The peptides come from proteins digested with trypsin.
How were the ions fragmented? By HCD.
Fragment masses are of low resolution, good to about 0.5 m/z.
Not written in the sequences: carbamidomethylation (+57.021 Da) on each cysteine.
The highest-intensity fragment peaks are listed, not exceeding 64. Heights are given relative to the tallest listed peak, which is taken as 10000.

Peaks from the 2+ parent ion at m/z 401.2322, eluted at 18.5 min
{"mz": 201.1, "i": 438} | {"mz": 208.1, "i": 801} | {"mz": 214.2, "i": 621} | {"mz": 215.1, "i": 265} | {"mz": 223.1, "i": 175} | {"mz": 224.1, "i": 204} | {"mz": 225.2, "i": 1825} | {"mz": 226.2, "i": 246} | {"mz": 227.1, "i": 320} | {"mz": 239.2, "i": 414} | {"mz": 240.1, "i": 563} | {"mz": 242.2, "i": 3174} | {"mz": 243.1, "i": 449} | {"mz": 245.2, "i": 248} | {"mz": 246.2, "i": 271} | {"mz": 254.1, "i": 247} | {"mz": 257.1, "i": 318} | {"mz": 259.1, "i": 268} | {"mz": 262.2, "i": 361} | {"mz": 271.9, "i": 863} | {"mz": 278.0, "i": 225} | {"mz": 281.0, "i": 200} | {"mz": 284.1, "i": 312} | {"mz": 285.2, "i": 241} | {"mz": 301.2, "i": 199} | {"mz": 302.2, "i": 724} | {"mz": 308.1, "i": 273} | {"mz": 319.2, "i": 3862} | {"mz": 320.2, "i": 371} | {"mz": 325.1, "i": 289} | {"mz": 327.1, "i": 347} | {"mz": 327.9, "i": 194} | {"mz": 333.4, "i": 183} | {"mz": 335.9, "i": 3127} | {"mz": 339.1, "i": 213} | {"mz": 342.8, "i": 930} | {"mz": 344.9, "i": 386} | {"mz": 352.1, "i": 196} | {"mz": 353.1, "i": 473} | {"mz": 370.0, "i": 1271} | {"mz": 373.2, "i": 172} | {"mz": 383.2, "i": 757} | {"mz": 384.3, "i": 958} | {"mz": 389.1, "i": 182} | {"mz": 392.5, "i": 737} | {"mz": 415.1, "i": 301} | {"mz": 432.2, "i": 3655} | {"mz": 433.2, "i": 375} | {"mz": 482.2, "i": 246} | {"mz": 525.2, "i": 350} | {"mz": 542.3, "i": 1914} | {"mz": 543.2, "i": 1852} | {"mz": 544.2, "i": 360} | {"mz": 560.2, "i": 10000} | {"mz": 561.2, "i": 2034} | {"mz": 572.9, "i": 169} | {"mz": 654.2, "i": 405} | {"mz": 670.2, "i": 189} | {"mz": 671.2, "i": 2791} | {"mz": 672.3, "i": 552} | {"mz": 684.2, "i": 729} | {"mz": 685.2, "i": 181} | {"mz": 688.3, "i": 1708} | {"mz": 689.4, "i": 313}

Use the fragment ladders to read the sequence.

From precursor m/z 401.2322 and charge 2+, the neutral mass comes to 800.450 Da.

The y ladder begins at 19.018 (water plus a proton) and is read from the C-terminus:
y2 262.2: +243.2 = a mass that would fit D + K/Q, or E + N, or G + W, or R + S
y3 319.2: +57.0 = G
y4 432.2: +113.0 = L/I
y5 560.2: +128.0 = K/Q
y6 688.3: +128.1 = K/Q
How far from the last y ion to MH+? 113.2 = L/I

Result: L(K/Q)(K/Q)LG[gap 243.2], incomplete where a mass is shown. L is written for L/I.

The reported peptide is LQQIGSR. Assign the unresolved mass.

The gap of 243.2 is SR, calculated 243.133.
The whole peptide comes to 800.450 Da, against 800.450 measured.

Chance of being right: 99%
Peak assignments:
b2-H2O+ 224.1
b2-NH3+ 225.2
b2+ 242.2
y2+ 262.2
y3-NH3+ 302.2
y3+ 319.2
b3-NH3+ 353.1
y4+ 432.2
y4+ isotope 433.2
y5-H2O+ 542.3
y5+ 560.2
y5+ isotope 561.2
y6-NH3+ 671.2
y6-NH3+ isotope 672.3
y6+ 688.3
y6+ isotope 689.4